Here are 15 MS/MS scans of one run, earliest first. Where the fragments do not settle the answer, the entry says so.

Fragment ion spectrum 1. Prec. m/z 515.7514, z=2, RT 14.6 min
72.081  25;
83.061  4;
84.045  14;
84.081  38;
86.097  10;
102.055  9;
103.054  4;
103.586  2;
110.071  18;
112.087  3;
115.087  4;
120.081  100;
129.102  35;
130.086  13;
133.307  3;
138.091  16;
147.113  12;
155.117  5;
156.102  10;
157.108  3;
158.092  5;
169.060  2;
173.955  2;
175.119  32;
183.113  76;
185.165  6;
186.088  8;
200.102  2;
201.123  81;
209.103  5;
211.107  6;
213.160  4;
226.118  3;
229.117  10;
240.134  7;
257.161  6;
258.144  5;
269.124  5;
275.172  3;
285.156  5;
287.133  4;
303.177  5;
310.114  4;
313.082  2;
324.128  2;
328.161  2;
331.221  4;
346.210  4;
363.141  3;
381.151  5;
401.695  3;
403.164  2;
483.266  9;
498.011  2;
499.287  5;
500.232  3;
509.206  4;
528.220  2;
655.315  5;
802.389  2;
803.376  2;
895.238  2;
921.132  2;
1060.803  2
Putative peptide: EVFGDHAQK [secure]
Assignments:
- 72.08: imm(V)
- 84.05: imm(E-H2O)
- 84.08: imm(K-NH3)
- 102.06: a1
- 110.07: imm(H)
- 120.08: imm(F)
- 129.10: y1-H2O
- 130.09: y1-NH3
- 147.11: y1
- 200.10: AQ internal
- 201.12: a2
- 209.10: HA internal
- 211.11: b2-H2O
- 229.12: b2
- 257.16: y2-H2O
- 258.14: y2-NH3
- 275.17: y2
- 310.11: GDH internal
- 324.13: DHA internal
- 328.16: y6²⁺
- 346.21: y3
- 381.15: GDHA internal
- 401.70: y7²⁺
- 483.27: y4
- 655.32: y6
- 802.39: y7

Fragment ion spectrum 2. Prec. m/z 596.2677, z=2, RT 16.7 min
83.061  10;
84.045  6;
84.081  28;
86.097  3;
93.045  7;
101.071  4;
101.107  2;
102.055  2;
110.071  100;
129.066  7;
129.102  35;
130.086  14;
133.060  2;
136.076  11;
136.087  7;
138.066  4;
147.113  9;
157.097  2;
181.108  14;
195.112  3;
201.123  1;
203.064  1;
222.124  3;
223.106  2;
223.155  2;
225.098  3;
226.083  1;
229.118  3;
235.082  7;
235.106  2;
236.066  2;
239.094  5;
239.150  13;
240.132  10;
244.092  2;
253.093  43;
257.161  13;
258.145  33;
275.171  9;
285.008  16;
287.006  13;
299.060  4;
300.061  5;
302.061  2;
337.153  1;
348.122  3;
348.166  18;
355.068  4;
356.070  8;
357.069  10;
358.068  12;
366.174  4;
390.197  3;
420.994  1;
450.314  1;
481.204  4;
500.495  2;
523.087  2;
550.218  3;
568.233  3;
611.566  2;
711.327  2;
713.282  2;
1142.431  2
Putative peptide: HDIDSYADQK [secure]
Assignments:
- 84.05: imm(Q-NH3)
- 84.08: imm(K-NH3)
- 86.10: imm(L/I)
- 101.07: imm(Q)
- 101.11: imm(K)
- 110.07: imm(H)
- 129.10: y1-H2O
- 130.09: y1-NH3
- 136.08: imm(Y)
- 147.11: y1
- 201.12: DI-CO internal
- 203.06: DS internal
- 225.10: a2
- 229.12: DI internal
- 235.08: b2-H2O
- 235.11: YA internal
- 244.09: DQ internal
- 253.09: b2
- 257.16: y2-H2O
- 258.15: y2-NH3
- 275.17: y2
- 348.17: b3-H2O
- 366.17: b3
- 390.20: y3
- 481.20: b4
- 550.22: b5-H2O
- 568.23: b5
- 711.33: y6
- 713.28: b6-H2O

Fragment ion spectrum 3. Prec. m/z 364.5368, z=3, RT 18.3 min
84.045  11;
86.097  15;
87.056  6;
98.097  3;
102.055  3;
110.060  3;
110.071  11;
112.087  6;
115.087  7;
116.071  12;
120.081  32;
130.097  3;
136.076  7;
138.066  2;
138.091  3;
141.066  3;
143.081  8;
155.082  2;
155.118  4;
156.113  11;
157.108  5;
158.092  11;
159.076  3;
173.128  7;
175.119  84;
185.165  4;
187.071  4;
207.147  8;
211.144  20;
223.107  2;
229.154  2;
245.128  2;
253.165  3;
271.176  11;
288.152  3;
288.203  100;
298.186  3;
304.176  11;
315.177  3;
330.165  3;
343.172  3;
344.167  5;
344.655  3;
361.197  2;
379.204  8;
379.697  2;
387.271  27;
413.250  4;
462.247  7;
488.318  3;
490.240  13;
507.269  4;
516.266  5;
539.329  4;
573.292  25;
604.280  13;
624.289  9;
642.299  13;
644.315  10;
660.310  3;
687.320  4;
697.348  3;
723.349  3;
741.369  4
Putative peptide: FRGENTVIR [secure]
Assignments:
- 84.05: imm(E-H2O)
- 86.10: imm(L/I)
- 87.06: imm(N)
- 102.06: imm(E)
- 112.09: imm(R-NH3)
- 120.08: imm(F)
- 157.11: y1-H2O
- 158.09: y1-NH3
- 159.08: GE-CO internal
- 175.12: y1
- 187.07: GE internal
- 271.18: y2-NH3
- 288.20: y2
- 304.18: b2
- 343.17: RGE internal
- 344.17: b3-NH3
- 344.66: b6-NH3²⁺
- 361.20: b3
- 387.27: y3
- 462.25: a4
- 488.32: y4
- 490.24: b4
- 604.28: b5
- 687.32: b6-H2O

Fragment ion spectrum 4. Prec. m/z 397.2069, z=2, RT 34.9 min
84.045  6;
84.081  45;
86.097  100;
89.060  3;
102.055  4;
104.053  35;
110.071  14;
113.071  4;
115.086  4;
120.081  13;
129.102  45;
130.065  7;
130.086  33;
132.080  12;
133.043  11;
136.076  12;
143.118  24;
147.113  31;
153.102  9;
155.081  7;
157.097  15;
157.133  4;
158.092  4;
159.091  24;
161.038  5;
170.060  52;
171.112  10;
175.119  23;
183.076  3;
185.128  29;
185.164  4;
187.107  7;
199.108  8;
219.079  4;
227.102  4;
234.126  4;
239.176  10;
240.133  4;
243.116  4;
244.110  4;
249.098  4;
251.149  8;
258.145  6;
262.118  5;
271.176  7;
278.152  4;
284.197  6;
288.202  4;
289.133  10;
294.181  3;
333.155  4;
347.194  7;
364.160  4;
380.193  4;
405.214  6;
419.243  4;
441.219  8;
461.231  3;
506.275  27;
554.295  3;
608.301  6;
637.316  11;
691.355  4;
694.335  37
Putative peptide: VGMSMLR [secure]
Assignments:
- 86.10: imm(L/I)
- 104.05: imm(M)
- 129.10: a2
- 157.10: b2
- 158.09: y1-NH3
- 175.12: y1
- 271.18: y2-NH3
- 288.20: y2
- 419.24: y3
- 506.28: y4
- 637.32: y5
- 694.34: y6

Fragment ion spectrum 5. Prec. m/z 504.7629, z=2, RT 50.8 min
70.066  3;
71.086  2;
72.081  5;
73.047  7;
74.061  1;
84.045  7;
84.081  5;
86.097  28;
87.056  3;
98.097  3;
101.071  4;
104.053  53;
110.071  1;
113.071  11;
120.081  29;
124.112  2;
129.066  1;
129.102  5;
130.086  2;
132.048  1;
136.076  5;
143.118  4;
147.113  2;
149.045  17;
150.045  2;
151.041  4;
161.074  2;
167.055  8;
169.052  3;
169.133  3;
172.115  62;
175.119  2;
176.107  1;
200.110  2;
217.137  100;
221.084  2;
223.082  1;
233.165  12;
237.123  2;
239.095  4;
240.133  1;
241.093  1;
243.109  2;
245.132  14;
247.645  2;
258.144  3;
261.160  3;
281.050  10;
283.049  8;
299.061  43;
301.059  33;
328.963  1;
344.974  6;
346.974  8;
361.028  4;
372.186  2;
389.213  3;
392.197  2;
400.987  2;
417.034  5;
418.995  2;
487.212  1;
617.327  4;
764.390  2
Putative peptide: MLFIDNQK [probable]
Assignments:
- 84.05: imm(Q-NH3)
- 84.08: imm(K-NH3)
- 86.10: imm(L/I)
- 87.06: imm(N)
- 101.07: imm(Q)
- 104.05: imm(M)
- 120.08: imm(F)
- 129.10: y1-H2O
- 130.09: y1-NH3
- 147.11: y1
- 217.14: a2
- 233.17: LF-CO internal
- 243.11: NQ internal
- 245.13: b2
- 258.14: y2-NH3
- 261.16: LF internal
- 372.19: y3-NH3
- 389.21: y3
- 392.20: b3
- 487.21: y4-NH3
- 617.33: y5
- 764.39: y6

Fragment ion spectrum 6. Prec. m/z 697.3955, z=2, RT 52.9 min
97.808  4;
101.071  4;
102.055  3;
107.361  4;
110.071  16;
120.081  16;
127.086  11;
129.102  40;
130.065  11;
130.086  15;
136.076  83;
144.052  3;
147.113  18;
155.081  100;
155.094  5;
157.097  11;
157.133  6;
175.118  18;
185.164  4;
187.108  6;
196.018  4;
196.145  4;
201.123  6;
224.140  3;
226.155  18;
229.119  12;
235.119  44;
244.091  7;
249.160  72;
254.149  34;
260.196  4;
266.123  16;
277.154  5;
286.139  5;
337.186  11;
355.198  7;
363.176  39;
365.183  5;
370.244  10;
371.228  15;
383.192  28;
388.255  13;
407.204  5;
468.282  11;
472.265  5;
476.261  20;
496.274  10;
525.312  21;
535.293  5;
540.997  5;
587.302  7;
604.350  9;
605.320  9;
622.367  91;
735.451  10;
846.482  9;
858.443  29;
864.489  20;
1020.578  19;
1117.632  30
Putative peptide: YLPGVELPHQIK [secure]
Assignments:
- 101.07: imm(Q)
- 102.06: imm(E)
- 110.07: imm(H)
- 127.09: PG-CO internal
- 129.10: y1-H2O
- 130.09: y1-NH3
- 136.08: imm(Y)
- 147.11: y1
- 155.08: PG internal
- 157.10: GV internal
- 201.12: VE-CO internal
- 229.12: VE internal
- 235.12: PH internal
- 249.16: a2
- 254.15: PGV internal
- 260.20: y2
- 266.12: HQ internal
- 277.15: b2
- 286.14: GVE internal
- 363.18: PHQ internal
- 370.24: y3-H2O
- 371.23: y3-NH3
- 383.19: PGVE internal
- 388.26: y3
- 476.26: LPHQ internal
- 496.27: PGVEL internal
- 525.31: y4
- 622.37: y5
- 735.45: y6
- 846.48: y7-H2O
- 864.49: y7
- 1020.58: y9
- 1117.63: y10

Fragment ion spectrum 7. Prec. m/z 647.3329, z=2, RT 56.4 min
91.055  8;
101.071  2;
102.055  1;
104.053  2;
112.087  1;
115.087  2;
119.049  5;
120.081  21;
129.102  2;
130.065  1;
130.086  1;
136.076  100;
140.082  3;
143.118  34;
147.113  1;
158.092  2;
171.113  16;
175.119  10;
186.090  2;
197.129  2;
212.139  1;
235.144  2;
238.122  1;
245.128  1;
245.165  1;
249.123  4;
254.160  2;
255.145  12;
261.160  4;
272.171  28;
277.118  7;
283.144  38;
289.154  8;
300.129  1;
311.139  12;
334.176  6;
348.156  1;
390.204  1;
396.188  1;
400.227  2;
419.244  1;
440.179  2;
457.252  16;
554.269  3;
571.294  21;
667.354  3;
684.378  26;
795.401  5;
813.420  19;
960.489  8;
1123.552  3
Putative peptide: AVYFELNGQPR [secure]
Assignments:
- 101.07: imm(Q)
- 102.06: imm(E)
- 112.09: imm(R-NH3)
- 120.08: imm(F)
- 136.08: imm(Y)
- 143.12: a2
- 158.09: y1-NH3
- 171.11: b2
- 175.12: y1
- 249.12: FE-CO internal
- 254.16: y2-H2O
- 255.15: y2-NH3
- 272.17: y2
- 277.12: FE internal
- 283.14: YF-CO internal
- 300.13: NGQ internal
- 311.14: YF internal
- 334.18: b3
- 390.20: FEL internal
- 400.23: y3
- 440.18: YFE internal
- 457.25: y4
- 554.27: y5-NH3
- 571.29: y5
- 667.35: y6-NH3
- 684.38: y6
- 813.42: y7
- 960.49: y8
- 1123.55: y9

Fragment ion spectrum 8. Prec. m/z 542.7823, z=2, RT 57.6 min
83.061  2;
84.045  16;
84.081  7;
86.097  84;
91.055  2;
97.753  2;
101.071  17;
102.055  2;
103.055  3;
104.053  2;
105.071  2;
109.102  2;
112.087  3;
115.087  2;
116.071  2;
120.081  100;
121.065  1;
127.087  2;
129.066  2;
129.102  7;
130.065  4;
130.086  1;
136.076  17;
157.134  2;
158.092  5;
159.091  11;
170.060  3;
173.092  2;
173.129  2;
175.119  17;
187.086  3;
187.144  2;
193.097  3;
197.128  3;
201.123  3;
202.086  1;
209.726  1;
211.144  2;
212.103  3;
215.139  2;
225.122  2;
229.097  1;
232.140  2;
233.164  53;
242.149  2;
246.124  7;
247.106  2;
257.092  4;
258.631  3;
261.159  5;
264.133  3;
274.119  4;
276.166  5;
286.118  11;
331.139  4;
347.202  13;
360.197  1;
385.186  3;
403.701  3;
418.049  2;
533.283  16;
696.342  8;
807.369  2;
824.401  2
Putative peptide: FIQYWATR [secure]
Assignments:
- 84.05: imm(Q-NH3)
- 86.10: imm(L/I)
- 101.07: imm(Q)
- 112.09: imm(R-NH3)
- 120.08: imm(F)
- 136.08: imm(Y)
- 158.09: y1-NH3
- 159.09: imm(W)
- 173.09: AT internal
- 175.12: y1
- 233.16: a2
- 242.15: IQ internal
- 258.63: y4-NH3²⁺
- 261.16: b2
- 276.17: y2
- 347.20: y3
- 403.70: y6-H2O²⁺
- 533.28: y4
- 696.34: y5
- 807.37: y6-NH3
- 824.40: y6

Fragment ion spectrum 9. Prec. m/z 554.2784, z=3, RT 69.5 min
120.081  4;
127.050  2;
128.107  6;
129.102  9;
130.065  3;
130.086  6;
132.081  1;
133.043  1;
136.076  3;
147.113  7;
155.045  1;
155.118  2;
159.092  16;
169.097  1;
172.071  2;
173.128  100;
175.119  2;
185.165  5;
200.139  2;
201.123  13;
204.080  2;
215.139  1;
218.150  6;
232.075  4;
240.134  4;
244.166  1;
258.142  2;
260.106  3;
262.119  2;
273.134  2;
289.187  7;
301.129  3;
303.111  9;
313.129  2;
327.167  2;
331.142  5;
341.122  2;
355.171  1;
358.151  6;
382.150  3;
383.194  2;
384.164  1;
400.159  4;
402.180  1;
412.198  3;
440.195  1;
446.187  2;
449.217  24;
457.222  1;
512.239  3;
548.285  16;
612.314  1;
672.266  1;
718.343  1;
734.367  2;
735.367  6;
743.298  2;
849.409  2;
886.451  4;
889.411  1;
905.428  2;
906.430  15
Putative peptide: IVDFHYPGLDEVEK [uncertain]
Assignments:
- 120.08: imm(F)
- 129.10: y1-H2O
- 130.09: y1-NH3
- 136.08: imm(Y)
- 147.11: y1
- 185.17: a2
- 258.14: y2-H2O
- 548.29: prec-H2O³⁺
- 612.31: b5
- 886.45: y8

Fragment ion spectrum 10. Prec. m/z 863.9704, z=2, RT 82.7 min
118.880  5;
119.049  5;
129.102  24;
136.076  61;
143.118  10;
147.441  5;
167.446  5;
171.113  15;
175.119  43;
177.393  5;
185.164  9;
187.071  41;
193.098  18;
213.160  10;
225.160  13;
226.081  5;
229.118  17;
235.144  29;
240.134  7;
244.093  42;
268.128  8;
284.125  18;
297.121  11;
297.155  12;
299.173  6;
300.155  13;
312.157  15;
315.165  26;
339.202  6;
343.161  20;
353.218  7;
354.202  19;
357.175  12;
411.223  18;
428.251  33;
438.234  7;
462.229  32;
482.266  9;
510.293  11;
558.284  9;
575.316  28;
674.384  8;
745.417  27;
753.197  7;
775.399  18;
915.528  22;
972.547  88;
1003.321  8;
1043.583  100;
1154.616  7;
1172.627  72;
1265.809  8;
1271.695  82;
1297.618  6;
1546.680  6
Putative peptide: LGEGVVEAGGLAVIGTER [secure]
Assignments:
- 143.12: a2
- 171.11: b2
- 175.12: y1
- 185.16: VI-CO internal
- 187.07: GE internal
- 213.16: VI internal
- 226.08: GEG-H2O internal
- 229.12: VE internal
- 244.09: GEG internal
- 299.17: AGGL internal
- 300.16: b3
- 343.16: GEGV internal
- 357.18: b4
- 438.23: b5-H2O
- 462.23: y4
- 558.28: y5-NH3
- 575.32: y5
- 674.38: y6
- 745.42: y7
- 915.53: y9
- 972.55: y10
- 1043.58: y11
- 1154.62: y12-H2O
- 1172.63: y12
- 1271.70: y13

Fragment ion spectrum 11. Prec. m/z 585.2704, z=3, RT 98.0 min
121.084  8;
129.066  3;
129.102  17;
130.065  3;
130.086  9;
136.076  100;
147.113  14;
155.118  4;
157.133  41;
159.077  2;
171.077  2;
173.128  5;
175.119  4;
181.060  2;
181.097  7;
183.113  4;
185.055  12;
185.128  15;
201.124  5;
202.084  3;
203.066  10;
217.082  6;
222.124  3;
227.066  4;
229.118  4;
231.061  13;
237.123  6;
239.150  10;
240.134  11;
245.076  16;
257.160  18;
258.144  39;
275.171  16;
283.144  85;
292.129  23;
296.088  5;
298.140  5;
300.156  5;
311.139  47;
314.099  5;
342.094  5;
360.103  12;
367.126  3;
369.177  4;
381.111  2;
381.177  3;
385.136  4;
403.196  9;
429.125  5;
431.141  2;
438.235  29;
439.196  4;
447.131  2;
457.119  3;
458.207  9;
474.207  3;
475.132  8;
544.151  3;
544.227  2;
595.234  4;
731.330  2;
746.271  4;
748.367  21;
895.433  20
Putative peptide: ALDDEDSIFYFYQK [secure]
Assignments:
- 129.10: y1-H2O
- 130.09: y1-NH3
- 136.08: imm(Y)
- 147.11: y1
- 157.13: a2
- 173.13: SI-CO internal
- 183.11: SI-H2O internal
- 185.06: DS-H2O internal
- 185.13: b2
- 201.12: SI internal
- 203.07: DS internal
- 217.08: DE-CO internal
- 227.07: DE-H2O internal
- 229.12: LD internal
- 231.06: DD internal
- 245.08: DE internal
- 257.16: y2-H2O
- 258.14: y2-NH3
- 275.17: y2
- 283.14: FY-CO internal
- 292.13: YQ internal
- 300.16: b3
- 311.14: FY internal
- 342.09: DDE-H2O internal
- 360.10: DDE internal
- 438.24: y3
- 439.20: FYQ internal
- 458.21: FYF internal
- 475.13: DDED internal
- 544.23: b5
- 748.37: y5
- 895.43: y6

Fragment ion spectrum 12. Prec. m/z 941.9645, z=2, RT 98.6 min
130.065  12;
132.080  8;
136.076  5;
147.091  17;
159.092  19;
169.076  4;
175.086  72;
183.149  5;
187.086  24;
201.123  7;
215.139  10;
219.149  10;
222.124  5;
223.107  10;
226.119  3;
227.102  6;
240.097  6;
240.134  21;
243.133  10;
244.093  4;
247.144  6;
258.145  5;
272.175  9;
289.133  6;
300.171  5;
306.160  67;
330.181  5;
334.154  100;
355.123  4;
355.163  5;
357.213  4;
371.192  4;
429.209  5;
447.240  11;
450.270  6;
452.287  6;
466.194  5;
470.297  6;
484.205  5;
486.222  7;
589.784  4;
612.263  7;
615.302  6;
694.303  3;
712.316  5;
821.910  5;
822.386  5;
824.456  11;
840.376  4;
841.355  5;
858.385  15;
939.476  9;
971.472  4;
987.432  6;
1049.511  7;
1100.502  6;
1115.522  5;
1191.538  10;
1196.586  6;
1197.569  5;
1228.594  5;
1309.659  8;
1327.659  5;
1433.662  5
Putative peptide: FWLEQDKEDLEKVFG [probable]
Assignments:
- 159.09: imm(W)
- 223.11: y2
- 306.16: a2
- 334.15: b2
- 357.21: EKV internal
- 371.19: LEQ internal
- 447.24: b3
- 450.27: y4
- 470.30: LEKV internal
- 486.22: LEQD internal
- 821.91: b13-H2O²⁺
- 1191.54: b9
- 1433.66: b11

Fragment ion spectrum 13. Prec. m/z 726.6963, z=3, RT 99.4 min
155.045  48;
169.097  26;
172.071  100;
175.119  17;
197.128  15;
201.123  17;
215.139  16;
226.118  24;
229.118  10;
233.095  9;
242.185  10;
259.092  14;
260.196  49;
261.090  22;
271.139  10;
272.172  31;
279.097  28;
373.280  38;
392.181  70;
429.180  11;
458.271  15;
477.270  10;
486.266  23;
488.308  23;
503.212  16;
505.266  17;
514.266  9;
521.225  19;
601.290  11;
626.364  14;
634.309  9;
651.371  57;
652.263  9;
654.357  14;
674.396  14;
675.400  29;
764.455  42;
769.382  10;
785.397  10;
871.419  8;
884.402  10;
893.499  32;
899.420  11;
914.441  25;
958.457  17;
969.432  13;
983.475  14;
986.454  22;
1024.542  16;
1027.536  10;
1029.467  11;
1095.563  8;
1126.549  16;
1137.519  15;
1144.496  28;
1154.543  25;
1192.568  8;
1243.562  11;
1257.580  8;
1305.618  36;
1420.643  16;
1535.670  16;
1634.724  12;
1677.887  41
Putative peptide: GNVDDIRESPAMEIYDILK [uncertain] or GNVDDIRESPAMEIYDLLK [uncertain]
The sequence fits with Ile and with Leu.
Assignments, assuming the first:
- 155.05: b2-NH3
- 169.10: PA internal
- 172.07: b2
- 201.12: DI-CO internal
- 229.12: DI internal
- 233.10: ME-CO internal
- 242.19: y2-H2O
- 260.20: y2
- 261.09: ME internal
- 271.14: b3
- 279.10: YD internal
- 373.28: y3
- 392.18: IYD internal
- 429.18: PAME internal
- 486.27: IRES internal
- 488.31: y4
- 505.27: IYDI internal
- 521.23: EIYD internal
- 651.37: y5
- 764.46: y6
- 893.50: y7
- 899.42: b8
- 958.46: a9
- 969.43: b9-NH3
- 986.45: b9
- 1024.54: y8
- 1126.55: a11
- 1137.52: b11-NH3
- 1154.54: b11
- 1677.89: y14

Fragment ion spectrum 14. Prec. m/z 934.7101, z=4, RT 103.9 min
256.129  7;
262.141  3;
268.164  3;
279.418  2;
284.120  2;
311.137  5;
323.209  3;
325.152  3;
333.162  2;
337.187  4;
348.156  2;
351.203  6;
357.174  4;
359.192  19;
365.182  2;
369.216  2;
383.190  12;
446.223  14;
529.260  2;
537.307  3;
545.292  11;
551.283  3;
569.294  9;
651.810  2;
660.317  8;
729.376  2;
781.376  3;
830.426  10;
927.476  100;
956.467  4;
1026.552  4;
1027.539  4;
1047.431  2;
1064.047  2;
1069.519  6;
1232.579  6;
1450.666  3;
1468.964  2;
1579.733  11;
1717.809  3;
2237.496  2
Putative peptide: MVLDRNPENYFAEVEQATFSPGTLVPGIDVSPDK [probable]
Assignments:
- 256.13: PGT internal
- 262.14: y2
- 268.16: PGI internal
- 311.14: YF internal
- 348.16: FAE internal
- 357.17: VEQ internal
- 359.19: y3
- 365.18: b6²⁺
- 383.19: PGID internal
- 446.22: y4
- 545.29: y5
- 569.29: PGIDVS internal
- 660.32: y6
- 729.38: b6
- 830.43: y8
- 927.48: y9
- 1026.55: y10
- 1069.52: b9
- 1232.58: b10
- 1450.67: b12
- 1579.73: b13

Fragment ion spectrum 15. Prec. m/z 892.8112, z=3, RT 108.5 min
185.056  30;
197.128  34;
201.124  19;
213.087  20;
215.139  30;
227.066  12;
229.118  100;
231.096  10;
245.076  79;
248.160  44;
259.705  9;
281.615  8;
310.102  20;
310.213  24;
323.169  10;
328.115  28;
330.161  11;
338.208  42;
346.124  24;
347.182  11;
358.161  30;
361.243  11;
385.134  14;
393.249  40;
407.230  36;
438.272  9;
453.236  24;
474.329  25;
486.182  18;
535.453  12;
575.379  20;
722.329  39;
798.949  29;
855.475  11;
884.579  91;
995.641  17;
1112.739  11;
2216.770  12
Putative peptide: [Gln->pyro-Glu]-QILDETGVELSMEHVQPVLTLLTK [probable]
Assignments:
- 197.13: a2
- 248.16: y2
- 310.21: a3
- 328.12: DET-H2O internal
- 338.21: b3
- 346.12: DET internal
- 358.16: LDE internal
- 361.24: y3
- 438.27: QPVL internal
- 453.24: b4
- 474.33: y4
- 575.38: y5
- 722.33: b7-H2O
- 884.58: y8

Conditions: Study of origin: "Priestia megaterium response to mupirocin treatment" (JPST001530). Organism: Priestia megaterium NBRC 15308 = ATCC 14581. Experimental condition: strain: NBRC 15308 (ATCC 14581). The digesting enzyme was trypsin. MS/MS acquired on Q Exactive.